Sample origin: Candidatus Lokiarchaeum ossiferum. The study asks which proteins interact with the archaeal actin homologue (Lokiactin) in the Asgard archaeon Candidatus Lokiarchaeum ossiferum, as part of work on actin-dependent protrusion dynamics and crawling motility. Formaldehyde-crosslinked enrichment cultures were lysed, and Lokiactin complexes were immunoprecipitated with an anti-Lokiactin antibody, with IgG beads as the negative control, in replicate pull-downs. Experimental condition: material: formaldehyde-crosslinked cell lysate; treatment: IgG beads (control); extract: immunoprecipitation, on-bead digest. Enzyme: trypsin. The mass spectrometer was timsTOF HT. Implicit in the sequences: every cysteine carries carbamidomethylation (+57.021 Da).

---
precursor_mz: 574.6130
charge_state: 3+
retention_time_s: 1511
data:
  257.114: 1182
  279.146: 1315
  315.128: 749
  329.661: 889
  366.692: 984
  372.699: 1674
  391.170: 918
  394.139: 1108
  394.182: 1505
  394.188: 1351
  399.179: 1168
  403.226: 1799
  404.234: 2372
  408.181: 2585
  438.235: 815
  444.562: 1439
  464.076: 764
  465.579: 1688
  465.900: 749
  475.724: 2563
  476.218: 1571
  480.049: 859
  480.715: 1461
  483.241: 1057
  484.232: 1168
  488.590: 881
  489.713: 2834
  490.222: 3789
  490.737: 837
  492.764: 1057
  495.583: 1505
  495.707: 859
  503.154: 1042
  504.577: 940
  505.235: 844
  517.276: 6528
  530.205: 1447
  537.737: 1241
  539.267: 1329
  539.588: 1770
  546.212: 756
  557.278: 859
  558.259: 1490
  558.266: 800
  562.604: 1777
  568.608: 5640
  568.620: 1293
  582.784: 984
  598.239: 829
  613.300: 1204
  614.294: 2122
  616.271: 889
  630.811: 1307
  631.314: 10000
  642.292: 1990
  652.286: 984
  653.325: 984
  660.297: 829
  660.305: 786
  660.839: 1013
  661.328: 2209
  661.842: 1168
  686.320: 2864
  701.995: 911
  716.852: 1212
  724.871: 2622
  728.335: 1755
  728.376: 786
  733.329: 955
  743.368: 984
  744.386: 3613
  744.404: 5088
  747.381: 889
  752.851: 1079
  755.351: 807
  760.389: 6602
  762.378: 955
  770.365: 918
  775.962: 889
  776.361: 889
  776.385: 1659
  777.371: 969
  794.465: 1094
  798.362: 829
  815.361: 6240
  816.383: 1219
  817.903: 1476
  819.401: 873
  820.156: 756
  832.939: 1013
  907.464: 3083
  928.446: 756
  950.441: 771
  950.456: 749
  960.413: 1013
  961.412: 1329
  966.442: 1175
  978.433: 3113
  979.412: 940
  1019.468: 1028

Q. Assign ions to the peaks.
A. int(DAQ) 315.128, y6++ 372.699, b7-H2O++ 399.179, y3 403.226, b7++ 408.181, b8-H2O++ 480.715, b8++ 489.713, y4 517.276, b9-NH3++ 537.737, b5 558.266, precursor-H2O+++ 568.608, y9++ 582.784, y5-H2O 613.300, y5-NH3 614.294, y5 631.314, b11++ 660.305, y10++ 660.839, b6 686.320, y11++ 724.871, y6 744.404, y12++ 760.389, b7 815.361, y13++ 817.903, y7 907.464, a8 950.441, b8-H2O 960.413, b8-NH3 961.412, b8 978.433, y8-NH3 1019.468

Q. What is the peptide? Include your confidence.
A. SDAQRQEYLNNVER (confident, 99%)

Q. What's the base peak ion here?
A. The peak at m/z 631.314 is the ion y5, which here means the last 5 residues (NNVER), charge 1+.

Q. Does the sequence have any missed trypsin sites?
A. Yes; the enzyme missed 1, after R5.